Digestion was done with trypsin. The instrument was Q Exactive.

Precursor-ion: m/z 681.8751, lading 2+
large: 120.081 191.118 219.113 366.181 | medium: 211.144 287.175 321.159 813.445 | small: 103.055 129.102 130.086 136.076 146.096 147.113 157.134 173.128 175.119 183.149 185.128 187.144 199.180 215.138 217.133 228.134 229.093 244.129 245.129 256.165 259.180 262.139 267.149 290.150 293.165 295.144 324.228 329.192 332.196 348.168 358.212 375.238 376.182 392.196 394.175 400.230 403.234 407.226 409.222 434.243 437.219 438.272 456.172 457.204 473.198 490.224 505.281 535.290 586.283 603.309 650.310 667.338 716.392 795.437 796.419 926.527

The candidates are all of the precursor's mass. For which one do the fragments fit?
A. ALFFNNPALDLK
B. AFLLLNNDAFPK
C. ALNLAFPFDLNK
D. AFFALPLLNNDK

Final answer: D, AFFALPLLNNDK. b and y ions that find a matching peak: 3 for A, 3 for B, 2 for C and 12 for D.

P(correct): 0.99
Explained peaks: 120.081 -> immonium F, 219.113 -> b2, 366.181 -> b3, 191.118 -> a2, 813.445 -> y7, 211.144 -> int(LP), 490.224 -> y4, 603.309 -> y5, 295.144 -> int(FF), 332.196 -> int(FAL), 437.219 -> b4, 183.149 -> int(LP-CO), 796.419 -> y7-NH3, 473.198 -> y4-NH3, 667.338 -> int(PLLNND), 409.222 -> a4, 185.128 -> int(AL), 376.182 -> y3, 716.392 -> y6, 267.149 -> int(FF-CO), 129.102 -> y1-H2O, 324.228 -> int(LPL), 407.226 -> y7++, 926.527 -> y8, 262.139 -> y2, 228.134 -> int(LN), 438.272 -> int(PLLN), 157.134 -> int(AL-CO), 147.113 -> y1, 586.283 -> y5-NH3, 229.093 -> int(NN), 130.086 -> y1-NH3, 457.204 -> int(LNND), 348.168 -> b3-H2O, 795.437 -> y7-H2O, 244.129 -> y2-H2O